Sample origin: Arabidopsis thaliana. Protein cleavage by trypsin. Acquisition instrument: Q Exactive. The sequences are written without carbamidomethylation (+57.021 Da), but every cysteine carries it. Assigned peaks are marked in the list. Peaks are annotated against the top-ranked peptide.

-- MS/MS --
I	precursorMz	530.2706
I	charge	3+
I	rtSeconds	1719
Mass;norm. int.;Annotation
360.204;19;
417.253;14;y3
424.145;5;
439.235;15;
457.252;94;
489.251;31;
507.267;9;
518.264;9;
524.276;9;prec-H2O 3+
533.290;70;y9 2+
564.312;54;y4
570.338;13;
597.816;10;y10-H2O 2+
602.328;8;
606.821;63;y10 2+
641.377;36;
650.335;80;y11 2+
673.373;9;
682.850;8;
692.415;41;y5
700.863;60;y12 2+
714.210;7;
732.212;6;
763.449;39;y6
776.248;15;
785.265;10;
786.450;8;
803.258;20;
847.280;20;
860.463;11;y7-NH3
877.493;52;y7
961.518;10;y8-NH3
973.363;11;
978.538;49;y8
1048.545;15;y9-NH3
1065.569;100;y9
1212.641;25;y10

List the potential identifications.
1. STTSFSTNAKFEIR (0.99)

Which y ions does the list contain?
y3, y4, y5, y6, y7, y8, y9, y10, y11 and y12.